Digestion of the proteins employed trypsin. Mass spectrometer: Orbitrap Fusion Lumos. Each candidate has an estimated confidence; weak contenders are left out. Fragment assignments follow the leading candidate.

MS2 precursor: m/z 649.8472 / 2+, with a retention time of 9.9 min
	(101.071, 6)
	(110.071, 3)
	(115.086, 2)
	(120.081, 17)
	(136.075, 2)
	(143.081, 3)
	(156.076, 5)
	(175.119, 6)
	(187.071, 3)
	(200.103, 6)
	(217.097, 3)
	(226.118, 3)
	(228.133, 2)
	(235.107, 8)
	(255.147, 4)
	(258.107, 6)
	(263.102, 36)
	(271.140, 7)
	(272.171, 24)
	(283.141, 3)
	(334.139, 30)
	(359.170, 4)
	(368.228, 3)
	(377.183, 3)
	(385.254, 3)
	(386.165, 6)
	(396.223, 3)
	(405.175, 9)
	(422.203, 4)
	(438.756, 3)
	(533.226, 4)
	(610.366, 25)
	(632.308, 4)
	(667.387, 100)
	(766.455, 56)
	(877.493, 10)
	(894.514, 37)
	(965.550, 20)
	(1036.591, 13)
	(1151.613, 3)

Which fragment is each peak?
175.119  y1
272.171  y2
385.254  y3
610.366  y5
667.387  y6
766.455  y7
894.514  y8
965.550  y9
1036.591  y10
1151.613  y11
263.102  b2
334.139  b3
405.175  b4
632.308  b6
255.147  y2-NH3
368.228  y3-NH3
877.493  y8-NH3
235.107  a2
377.183  a4
115.086  internal-AA-CO
143.081  internal-AA
187.071  internal-DA
200.103  internal-AQ
226.118  internal-PQ
228.133  internal-QV
258.107  internal-DAA
271.140  internal-AAQ
283.141  internal-GPQ
386.165  internal-DAAQ
396.223  internal-GPQI
101.071  Q immonium
120.081  F immonium

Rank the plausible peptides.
{"FDAAQVGPQIPR": "secure"}

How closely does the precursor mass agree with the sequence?
Expected m/z 649.8462; deviation +1.5 ppm.

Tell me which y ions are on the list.
y1, y2, y3, y5, y6, y7, y8, y9, y10 and y11.

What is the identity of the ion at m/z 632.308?
m/z: 632.308 | Ion: b6 | Description: the first 6 residues (FDAAQV), charge 1+